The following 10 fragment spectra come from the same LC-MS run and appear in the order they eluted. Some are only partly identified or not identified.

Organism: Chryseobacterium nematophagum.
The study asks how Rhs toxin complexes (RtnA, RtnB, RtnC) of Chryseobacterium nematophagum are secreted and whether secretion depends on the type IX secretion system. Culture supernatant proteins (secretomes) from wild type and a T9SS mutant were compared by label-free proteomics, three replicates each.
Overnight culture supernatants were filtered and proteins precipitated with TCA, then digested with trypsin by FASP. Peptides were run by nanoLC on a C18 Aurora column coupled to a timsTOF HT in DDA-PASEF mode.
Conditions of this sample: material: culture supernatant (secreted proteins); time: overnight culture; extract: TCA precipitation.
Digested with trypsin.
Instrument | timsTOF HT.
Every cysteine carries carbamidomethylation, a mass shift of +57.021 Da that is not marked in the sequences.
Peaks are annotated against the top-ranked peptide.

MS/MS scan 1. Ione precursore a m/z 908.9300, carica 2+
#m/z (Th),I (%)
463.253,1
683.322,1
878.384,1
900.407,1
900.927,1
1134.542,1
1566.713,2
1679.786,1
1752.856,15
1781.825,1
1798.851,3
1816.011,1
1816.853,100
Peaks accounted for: [(463.25, "y4"), (683.32, "b6"), (878.38, "y8"), (1134.54, "y10"), (1566.71, "y14"), (1679.79, "y15"), (1816.85, "parent")]
Candidate: HLGM[Oxidation]IDKQGNEDTQSK, 90%
Mods: oxidation on M4
Molecular formula: C73H121N23O29S
Calculated mass: 1815.8421 Da
Stretches of unproven order: G3-D6, K7-Q8, G9-D12, T13-K16

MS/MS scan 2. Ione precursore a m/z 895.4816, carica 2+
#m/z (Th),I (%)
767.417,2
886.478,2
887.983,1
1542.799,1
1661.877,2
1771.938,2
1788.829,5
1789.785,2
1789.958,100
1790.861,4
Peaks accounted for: [(886.48, "parent-H2O++"), (1542.80, "b14"), (1661.88, "y15"), (1789.96, "parent")]
Candidate: KEKPLTNESSEVVTTK, 60%

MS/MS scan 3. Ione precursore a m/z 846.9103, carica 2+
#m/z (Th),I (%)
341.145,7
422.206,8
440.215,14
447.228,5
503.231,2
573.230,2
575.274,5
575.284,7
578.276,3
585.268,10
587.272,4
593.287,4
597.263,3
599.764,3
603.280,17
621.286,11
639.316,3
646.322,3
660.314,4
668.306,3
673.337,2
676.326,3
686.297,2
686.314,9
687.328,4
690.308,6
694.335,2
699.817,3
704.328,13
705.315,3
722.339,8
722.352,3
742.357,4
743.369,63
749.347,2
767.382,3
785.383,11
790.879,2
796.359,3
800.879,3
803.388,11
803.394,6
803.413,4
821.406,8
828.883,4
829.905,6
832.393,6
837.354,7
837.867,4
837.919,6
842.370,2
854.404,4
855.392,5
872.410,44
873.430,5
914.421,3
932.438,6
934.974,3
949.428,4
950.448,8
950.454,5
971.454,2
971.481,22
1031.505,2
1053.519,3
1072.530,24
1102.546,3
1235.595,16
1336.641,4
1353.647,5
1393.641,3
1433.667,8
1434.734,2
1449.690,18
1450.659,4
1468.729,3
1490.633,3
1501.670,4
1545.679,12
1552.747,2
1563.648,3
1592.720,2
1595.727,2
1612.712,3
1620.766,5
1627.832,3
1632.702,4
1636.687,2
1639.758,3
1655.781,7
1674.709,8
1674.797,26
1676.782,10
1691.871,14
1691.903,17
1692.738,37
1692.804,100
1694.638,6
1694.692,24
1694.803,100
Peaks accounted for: [(440.22, "b5-H2O"), (575.27, "y5"), (597.26, "int(PAQNGE)"), (603.28, "b6-H2O"), (621.29, "b6"), (646.32, "y6"), (660.31, "y12-NH3++"), (704.33, "b7-H2O"), (722.34, "b7"), (743.37, "y7"), (803.39, "b8-H2O"), (821.41, "b8"), (854.40, "y8-H2O"), (855.39, "y8-NH3"), (872.41, "y8"), (932.44, "b9-H2O"), (950.45, "b9"), (971.48, "y9"), (1072.53, "y10"), (1235.60, "y11"), (1336.64, "y12"), (1393.64, "y13"), (1433.67, "y14-NH3"), (1692.80, "parent")]
Candidate: ELGGTYTVEPAQNGEK, 99%
Mods: none
Molecular formula: C72H113N19O28
Calculated mass: 1691.8002 Da
Stretches of unproven order: E1-G3, Q12-K16

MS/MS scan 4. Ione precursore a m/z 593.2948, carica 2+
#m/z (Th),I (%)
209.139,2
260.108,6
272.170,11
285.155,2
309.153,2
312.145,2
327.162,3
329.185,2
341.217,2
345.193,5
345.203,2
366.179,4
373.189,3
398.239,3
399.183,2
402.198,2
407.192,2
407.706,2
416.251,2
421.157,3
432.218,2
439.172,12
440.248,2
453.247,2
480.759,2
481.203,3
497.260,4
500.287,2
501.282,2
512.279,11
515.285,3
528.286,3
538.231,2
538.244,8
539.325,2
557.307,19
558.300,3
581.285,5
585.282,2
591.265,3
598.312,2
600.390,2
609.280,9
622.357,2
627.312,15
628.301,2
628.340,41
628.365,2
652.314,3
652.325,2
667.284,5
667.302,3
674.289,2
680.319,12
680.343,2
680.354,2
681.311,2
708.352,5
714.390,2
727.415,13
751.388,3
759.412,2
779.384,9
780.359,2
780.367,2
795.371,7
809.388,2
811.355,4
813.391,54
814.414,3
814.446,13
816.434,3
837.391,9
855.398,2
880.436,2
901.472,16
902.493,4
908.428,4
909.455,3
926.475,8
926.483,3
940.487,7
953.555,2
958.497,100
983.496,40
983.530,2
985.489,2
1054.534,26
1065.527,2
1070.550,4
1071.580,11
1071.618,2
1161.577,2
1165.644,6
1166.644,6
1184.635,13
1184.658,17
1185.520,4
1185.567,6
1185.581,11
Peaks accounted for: [(260.11, "b3"), (366.18, "int(HVE)"), (373.19, "b4"), (407.19, "y6++"), (439.17, "int(WDH)"), (481.20, "int(DHVE)"), (512.28, "y4"), (538.24, "int(WDHV)"), (627.31, "y5"), (674.29, "b6"), (795.37, "y6-H2O"), (811.36, "b7"), (813.39, "y6"), (909.46, "y7-NH3"), (926.48, "y7"), (983.50, "y8"), (1054.53, "y9"), (1185.57, "parent")]
Candidate: MAGIWDHVEK, 99%
Mods: none
Molecular formula: C53H80N14O15S
Calculated mass: 1184.5648 Da
Stretches of unproven order: V8-K10
Probably mixed in: ILGSSVAGVEPR/2 at m/z 592.84, with y2 272.17, y4 500.29, y5 557.31, y6 628.34, b7 628.37, y7 727.42, y8 814.45, y9 901.47, y10 958.50, y11 1071.58

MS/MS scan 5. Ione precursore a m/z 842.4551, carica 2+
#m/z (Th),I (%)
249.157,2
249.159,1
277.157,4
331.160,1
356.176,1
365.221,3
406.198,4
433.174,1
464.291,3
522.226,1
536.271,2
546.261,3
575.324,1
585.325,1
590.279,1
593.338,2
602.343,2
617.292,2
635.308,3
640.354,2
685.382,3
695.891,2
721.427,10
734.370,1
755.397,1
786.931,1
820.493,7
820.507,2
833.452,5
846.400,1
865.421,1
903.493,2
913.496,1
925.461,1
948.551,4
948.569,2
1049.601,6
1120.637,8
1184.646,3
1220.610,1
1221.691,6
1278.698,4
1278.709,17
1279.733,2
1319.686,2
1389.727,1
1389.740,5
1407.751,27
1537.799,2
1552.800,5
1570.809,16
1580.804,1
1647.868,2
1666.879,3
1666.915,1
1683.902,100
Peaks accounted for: [(249.16, "a2"), (277.16, "b2"), (331.16, "int(GTAT)"), (365.22, "y3"), (406.20, "b3"), (464.29, "y4"), (546.26, "b5-H2O"), (575.32, "y5-H2O"), (593.34, "y5"), (602.34, "y11-H2O++"), (617.29, "b6-H2O"), (635.31, "b6"), (721.43, "y6"), (820.49, "y7"), (833.45, "parent-H2O++"), (846.40, "b8-H2O"), (948.55, "y8"), (1049.60, "y9"), (1120.64, "y10"), (1220.61, "b11"), (1221.69, "y11"), (1278.71, "y12"), (1319.69, "b12"), (1389.74, "y13-H2O"), (1407.75, "y13"), (1537.80, "b14"), (1552.80, "y14-H2O"), (1570.81, "y14"), (1683.90, "parent")]
Candidate: IYEGTATQVKEVFAK, 99%
Mods: none
Molecular formula: C77H122N18O24
Calculated mass: 1682.8879 Da
Stretches of unproven order: F13-A14

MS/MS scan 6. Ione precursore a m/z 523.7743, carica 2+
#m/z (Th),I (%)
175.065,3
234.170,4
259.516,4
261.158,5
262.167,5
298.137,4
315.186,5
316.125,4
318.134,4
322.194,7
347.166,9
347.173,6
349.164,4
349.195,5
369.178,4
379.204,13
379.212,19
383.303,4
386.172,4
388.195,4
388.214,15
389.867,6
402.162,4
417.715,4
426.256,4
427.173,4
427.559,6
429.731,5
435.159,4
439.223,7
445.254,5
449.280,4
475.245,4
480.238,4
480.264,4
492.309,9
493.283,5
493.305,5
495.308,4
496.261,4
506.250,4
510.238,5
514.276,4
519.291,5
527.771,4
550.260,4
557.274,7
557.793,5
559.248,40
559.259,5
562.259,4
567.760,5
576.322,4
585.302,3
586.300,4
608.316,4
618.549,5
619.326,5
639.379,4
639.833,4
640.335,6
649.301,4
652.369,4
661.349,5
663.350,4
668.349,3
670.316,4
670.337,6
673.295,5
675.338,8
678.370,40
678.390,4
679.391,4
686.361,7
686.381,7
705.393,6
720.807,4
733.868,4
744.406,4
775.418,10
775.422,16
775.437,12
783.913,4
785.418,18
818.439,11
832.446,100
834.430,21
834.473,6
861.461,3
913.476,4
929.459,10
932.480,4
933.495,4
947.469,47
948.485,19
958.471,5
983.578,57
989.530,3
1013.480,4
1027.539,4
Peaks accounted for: [(369.18, "b4"), (379.21, "y3"), (388.21, "y6++"), (661.35, "y5-NH3"), (668.35, "b6"), (678.37, "y5"), (775.42, "y6"), (832.45, "y7"), (929.46, "y8-H2O"), (947.47, "y8")]
Candidate: VDGPWLGFR, 99%
Mods: none
Molecular formula: C50H71N13O12
Calculated mass: 1045.5345 Da
Stretches of unproven order: W5-L6, G7-R9

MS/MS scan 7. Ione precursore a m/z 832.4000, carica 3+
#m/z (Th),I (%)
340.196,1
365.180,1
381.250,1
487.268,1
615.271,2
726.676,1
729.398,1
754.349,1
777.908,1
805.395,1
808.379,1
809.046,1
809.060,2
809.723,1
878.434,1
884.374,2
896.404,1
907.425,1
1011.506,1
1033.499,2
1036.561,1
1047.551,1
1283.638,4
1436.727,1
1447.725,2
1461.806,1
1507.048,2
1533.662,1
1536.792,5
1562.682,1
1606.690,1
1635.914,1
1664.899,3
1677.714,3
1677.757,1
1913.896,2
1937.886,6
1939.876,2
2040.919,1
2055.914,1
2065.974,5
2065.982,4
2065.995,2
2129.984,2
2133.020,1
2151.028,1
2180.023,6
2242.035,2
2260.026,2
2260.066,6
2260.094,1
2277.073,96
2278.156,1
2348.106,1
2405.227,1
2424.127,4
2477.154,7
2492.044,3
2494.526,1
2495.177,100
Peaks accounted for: [(340.20, "int(PNK)"), (365.18, "y3"), (487.27, "int(FPNK)"), (615.27, "y10++"), (884.37, "y7"), (1033.50, "y17++"), (1036.56, "b9"), (1606.69, "y13"), (1677.71, "y14"), (1937.89, "y16"), (2065.97, "y17"), (2180.02, "y18"), (2260.03, "y19-NH3"), (2277.07, "y19"), (2424.13, "y20"), (2495.18, "parent")]
Candidate: AFPNKFLAFTEGCKEQFDMSK, 99%
Mods: only the fixed ones
Molecular formula: C113H167N27O33S2
Calculated mass: 2494.1661 Da
Stretches of unproven order: F6-L7, T10-E11, G12-K14, E15-D18, M19-K21

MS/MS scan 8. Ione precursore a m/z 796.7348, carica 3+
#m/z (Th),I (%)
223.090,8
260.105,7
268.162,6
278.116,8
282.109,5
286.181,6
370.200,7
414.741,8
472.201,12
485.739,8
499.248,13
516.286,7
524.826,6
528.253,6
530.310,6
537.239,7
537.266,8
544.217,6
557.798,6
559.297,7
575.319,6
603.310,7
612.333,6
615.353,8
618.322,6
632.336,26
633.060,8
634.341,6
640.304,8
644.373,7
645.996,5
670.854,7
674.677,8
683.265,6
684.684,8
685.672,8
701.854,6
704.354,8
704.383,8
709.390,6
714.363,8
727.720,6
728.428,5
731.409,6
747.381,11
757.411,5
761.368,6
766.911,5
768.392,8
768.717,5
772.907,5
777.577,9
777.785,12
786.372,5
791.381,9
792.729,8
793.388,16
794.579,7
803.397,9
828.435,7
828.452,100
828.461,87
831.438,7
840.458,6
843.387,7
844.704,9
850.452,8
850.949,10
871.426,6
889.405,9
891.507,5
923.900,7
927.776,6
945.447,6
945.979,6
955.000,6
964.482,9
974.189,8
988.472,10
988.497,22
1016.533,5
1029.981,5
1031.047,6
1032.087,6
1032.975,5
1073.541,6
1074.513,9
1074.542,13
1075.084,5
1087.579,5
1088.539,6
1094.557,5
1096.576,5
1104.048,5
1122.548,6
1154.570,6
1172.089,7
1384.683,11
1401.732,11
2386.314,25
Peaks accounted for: [(414.74, "y8++"), (485.74, "y9-H2O++"), (575.32, "y5"), (632.34, "y6"), (731.41, "y7"), (786.37, "b7-NH3"), (803.40, "b7"), (828.46, "y8"), (843.39, "b8-NH3"), (988.50, "y9"), (1073.54, "b10"), (1087.58, "y10")]
Candidate: ALDNEFIGNVIDVCPVGALTDR, 90%
Mods: only the fixed ones
Molecular formula: C103H166N28O35S
Calculated mass: 2387.1791 Da
Stretches of unproven order: A1-I7, G8-V10, I11-D12, A18-R22

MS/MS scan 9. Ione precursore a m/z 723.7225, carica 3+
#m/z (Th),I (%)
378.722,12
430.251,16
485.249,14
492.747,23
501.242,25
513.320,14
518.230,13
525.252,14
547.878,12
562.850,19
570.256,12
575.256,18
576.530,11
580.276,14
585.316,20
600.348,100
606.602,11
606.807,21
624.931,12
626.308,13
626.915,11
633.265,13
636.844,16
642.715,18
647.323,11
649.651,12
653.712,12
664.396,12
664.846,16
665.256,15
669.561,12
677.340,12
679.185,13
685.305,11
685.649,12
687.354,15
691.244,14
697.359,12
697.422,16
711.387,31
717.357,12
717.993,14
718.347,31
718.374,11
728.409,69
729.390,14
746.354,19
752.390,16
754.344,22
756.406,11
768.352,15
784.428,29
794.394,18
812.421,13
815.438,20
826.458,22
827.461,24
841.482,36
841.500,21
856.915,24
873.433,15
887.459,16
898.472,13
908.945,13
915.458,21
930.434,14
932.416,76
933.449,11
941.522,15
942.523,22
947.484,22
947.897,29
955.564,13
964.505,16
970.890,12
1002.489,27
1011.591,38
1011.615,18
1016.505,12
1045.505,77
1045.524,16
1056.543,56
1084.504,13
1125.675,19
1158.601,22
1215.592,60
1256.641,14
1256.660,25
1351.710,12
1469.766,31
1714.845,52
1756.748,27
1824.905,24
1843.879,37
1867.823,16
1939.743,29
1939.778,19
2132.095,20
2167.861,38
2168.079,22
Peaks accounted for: [(513.32, "y4"), (562.85, "y10++"), (600.35, "y5"), (633.27, "b5"), (664.85, "b12++"), (711.39, "y6-NH3"), (728.41, "y6"), (746.35, "b6"), (841.48, "y7"), (932.42, "b8"), (1011.59, "y9"), (1045.51, "b9"), (1158.60, "b10"), (1215.59, "b11")]
Candidate: SREEMIGEIIGLLQSPIQR, 90%
Mods: none
Molecular formula: C93H161N27O30S
Calculated mass: 2168.1623 Da
Stretches of unproven order: S1-M5, G7-E8, P16-R19

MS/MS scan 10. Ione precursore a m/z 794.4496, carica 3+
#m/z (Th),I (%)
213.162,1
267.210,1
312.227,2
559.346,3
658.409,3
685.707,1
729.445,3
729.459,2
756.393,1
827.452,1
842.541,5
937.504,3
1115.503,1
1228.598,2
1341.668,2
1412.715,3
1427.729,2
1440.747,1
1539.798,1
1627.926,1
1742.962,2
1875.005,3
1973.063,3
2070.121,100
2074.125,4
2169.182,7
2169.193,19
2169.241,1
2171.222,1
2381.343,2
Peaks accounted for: [(213.16, "b2"), (312.23, "b3"), (559.35, "y5"), (658.41, "y6"), (729.45, "y7"), (842.54, "y8"), (937.50, "y17++"), (1539.80, "b14"), (1627.93, "y15"), (1742.96, "y16"), (1973.06, "y18"), (2070.12, "y19"), (2169.18, "y20"), (2381.34, "parent")]
Candidate: VLVPVMDSKAEEQILAVADLIK, 90%
Mods: none
Molecular formula: C107H185N25O33S
Calculated mass: 2380.3287 Da
Stretches of unproven order: V1-L2, S8-I14, A18-K22